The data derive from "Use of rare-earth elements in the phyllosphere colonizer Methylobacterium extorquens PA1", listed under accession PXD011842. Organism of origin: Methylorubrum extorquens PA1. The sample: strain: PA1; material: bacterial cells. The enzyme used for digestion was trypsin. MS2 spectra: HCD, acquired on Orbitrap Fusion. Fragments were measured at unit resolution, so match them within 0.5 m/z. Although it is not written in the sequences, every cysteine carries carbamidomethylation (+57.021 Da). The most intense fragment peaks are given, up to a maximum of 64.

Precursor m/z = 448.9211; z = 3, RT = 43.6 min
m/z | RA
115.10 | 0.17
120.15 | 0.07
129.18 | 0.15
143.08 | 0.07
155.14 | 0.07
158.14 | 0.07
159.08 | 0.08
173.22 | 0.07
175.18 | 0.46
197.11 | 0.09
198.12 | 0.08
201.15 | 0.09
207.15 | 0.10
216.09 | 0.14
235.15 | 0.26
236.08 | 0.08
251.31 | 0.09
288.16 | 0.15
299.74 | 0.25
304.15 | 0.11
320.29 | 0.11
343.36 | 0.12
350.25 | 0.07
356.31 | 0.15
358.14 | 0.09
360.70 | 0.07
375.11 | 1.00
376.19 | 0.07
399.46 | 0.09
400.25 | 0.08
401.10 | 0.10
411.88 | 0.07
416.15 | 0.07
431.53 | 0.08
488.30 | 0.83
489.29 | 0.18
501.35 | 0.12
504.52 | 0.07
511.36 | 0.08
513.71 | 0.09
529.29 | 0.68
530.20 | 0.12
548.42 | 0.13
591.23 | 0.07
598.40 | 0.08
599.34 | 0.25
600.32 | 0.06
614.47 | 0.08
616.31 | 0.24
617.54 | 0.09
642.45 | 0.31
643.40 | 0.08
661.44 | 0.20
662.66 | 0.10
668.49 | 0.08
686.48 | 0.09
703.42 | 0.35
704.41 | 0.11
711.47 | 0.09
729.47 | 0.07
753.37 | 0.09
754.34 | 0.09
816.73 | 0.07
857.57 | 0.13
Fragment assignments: 375.11 y3+ | 488.30 y4+ | 529.29 b5+ | 175.18 y1+ | 703.42 y6+ | 642.45 b6+ | 599.34 y5-NH3+ | 616.31 y5+ | 489.29 y4+ isotope | 356.31 b7-H2O++ | 857.57 b8+ | 343.36 y6-H2O++ | 530.20 b5+ isotope | 304.15 y2+ | 704.41 y6+ isotope | 358.14 y3-NH3+ | 643.40 b6+ isotope | 511.36 b5-H2O+ | 598.40 y5-H2O+ | 376.19 y3+ isotope | 416.15 b4+ | 158.14 y1-NH3+ | 173.22 b3++ | 729.47 b7+ | 600.32 y5-NH3+ isotope
Best hit: KTDALLSQIAER
P(correct): 99%
Molecular formula: C57H101N17O20 | Calculated mass: 1343.7409 Da | Precursor mass error: +0.4 ppm | Bonds covered: 9 of 11 | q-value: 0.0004 | Observed mass: 1343.741 Da